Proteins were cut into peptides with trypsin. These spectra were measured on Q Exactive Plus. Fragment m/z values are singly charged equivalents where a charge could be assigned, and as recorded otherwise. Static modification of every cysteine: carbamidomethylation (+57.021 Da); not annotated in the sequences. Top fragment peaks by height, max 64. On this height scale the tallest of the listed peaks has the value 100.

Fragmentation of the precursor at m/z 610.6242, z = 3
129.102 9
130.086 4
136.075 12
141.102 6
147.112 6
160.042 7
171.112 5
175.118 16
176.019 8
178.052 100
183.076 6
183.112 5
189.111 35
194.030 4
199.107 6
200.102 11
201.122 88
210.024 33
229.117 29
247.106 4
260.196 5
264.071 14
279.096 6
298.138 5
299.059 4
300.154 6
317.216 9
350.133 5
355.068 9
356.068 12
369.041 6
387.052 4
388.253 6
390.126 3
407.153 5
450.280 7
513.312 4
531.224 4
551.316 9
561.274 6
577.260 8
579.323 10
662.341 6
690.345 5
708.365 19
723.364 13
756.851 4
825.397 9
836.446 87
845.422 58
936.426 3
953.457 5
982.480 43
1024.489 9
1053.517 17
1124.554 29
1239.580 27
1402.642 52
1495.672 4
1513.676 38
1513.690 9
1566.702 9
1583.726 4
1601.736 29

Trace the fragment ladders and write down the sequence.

From precursor m/z 610.6242 and charge 3+, the neutral mass comes to 1828.851 Da.

The y series is read from the C-terminus and starts from water plus a proton (19.018):
y1 175.118: +156.100 = R
y3 450.280: +275.162 = a gap (could be F + K, in either order)
y4 579.323: +129.043 = E
y5 708.365: +129.042 = E
y6 845.422: +137.057 = H
y7 982.480: +137.058 = H
y8 1053.517: +71.037 = A
y9 1124.554: +71.037 = A
y10 1239.580: +115.026 = D
y11 1402.642: +163.062 = Y
y13 1601.736: +199.094 = a gap (could be A + Q, in either order)
Gap from the last y ion to MH+: 228.12 = a gap (could be D + L/I, or E + V, in either order)

b series from the N-terminal end, starting value H+ (1.007):
b2 229.117: +228.110 = a gap (could be D + L/I, or E + V, or M + P, in either order)
b3 300.154: +71.037 = A

b 300.154 plus y 1402.642 differs from the neutral mass plus two protons by 128.07 = Q

Partial sequence: {228.110}AQYDAAHHEE{275.162}R.

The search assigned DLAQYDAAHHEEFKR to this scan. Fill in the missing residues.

Gap 228.110 -> DL (228.111)
Gap 275.162 -> FK (275.163)
The peptide's calculated mass is 1828.849 Da.

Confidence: 99%
Interpreted peaks: 201.122 = a2, 845.422 = y6, 1402.642 = y11, 982.480 = y7, 1513.676 = y12-NH3, 229.117 = b2, 1124.554 = y9, 1601.736 = y13, 1239.580 = y10, 708.365 = y5, 1053.517 = y8, 175.118 = y1, 136.075 = imm(Y), 200.102 = int. AQ, 579.323 = y4, 450.280 = y3, 279.096 = int. YD, 300.154 = b3, 407.153 = int. QYD, 350.133 = int. YDA, 756.851 = y12-H2O(2+), 1583.726 = y13-H2O